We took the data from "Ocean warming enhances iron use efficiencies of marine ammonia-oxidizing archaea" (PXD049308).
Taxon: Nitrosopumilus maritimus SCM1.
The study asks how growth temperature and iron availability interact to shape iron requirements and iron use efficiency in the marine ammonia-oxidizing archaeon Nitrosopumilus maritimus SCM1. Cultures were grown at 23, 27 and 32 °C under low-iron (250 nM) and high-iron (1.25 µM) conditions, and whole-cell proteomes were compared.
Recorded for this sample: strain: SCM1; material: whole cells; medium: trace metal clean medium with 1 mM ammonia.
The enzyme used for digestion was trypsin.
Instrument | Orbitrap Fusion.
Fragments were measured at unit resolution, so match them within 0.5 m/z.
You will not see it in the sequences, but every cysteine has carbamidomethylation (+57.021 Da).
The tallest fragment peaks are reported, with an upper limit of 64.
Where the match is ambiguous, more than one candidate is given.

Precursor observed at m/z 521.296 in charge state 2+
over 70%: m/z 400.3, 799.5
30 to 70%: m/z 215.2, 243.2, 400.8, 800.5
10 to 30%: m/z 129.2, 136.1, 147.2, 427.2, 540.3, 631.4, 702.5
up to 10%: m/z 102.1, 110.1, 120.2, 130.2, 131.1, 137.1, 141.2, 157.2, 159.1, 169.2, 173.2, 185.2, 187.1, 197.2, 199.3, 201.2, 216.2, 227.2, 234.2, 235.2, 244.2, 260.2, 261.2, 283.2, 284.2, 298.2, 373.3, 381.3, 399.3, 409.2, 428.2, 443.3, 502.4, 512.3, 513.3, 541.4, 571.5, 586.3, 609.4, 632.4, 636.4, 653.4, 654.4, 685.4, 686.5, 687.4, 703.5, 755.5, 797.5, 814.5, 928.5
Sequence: LEPAEEIIK - near certain, 99%
PTMs: none; Formula: C47H80N10O16; Theoretical neutral mass: 1040.5754 Da; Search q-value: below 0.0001; Precursor neutral mass: 1040.577 Da
Peak identities:
- 129.2: y(1)-H2O
- 147.2: y(1)
- 215.2: a(2)
- 243.2: b(2)
- 260.2: y(2)
- 373.3: y(3)
- 400.3: y(7)++
- 502.4: y(4)
- 540.3: b(5)
- 541.4: b(5) M+1
- 631.4: y(5)
- 632.4: y(5) M+1
- 685.4: y(6)-NH3
- 702.5: y(6)
- 703.5: y(6) M+1
- 799.5: y(7)
- 800.5: y(7) M+1
- 928.5: y(8)